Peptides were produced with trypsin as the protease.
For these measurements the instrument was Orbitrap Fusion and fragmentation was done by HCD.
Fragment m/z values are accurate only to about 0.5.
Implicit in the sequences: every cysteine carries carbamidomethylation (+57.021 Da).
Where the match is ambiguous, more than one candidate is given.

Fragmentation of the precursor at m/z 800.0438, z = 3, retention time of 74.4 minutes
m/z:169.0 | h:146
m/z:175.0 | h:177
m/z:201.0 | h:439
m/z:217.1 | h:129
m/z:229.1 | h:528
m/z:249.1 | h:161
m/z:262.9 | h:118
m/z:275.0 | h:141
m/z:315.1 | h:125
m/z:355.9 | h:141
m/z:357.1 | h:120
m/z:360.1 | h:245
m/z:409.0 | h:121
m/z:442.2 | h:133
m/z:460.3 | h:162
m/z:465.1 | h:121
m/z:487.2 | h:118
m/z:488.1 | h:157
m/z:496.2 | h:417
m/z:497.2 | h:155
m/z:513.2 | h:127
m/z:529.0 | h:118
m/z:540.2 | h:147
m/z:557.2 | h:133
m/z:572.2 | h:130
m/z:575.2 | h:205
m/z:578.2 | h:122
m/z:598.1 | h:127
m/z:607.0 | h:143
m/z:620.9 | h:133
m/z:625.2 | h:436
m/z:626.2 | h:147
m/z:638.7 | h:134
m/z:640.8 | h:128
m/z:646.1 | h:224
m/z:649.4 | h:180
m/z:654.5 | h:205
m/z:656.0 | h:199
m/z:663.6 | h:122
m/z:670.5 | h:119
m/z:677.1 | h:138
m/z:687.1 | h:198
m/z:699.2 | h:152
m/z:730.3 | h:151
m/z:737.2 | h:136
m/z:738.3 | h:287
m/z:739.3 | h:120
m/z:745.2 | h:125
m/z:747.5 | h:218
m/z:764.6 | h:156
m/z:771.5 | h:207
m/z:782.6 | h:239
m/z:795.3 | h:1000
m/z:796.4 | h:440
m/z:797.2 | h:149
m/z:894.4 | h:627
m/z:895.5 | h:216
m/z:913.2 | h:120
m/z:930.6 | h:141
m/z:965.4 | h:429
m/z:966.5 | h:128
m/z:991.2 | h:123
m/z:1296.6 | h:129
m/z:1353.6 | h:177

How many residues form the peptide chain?
The peptide is 23 residues long.

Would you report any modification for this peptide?
None to report.

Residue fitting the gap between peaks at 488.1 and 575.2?
Difference 87.1, in line with serine (S) (residue mass 87.0).

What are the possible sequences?
#1 DLMAGSPVCNGPSFAVGLESAYR 0.99

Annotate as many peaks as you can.
175.0 = y1 | 409.0 = y3 | 496.2 = y4 | 625.2 = y5 | 738.3 = y6 | 795.3 = y7 | 894.4 = y8 | 965.4 = y9 | 1296.6 = y12 | 1353.6 = y13 | 229.1 = b2 | 360.1 = b3 | 488.1 = b5 | 575.2 = b6 | 557.2 = b6-H2O | 201.0 = a2 | 497.2 = y4 isotope | 626.2 = y5 isotope | 739.3 = y6 isotope | 796.4 = y7 isotope | 895.5 = y8 isotope | 966.5 = y9 isotope

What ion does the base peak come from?
What appears at m/z 795.3 is y7, namely the last 7 residues (GLESAYR), charge 1+.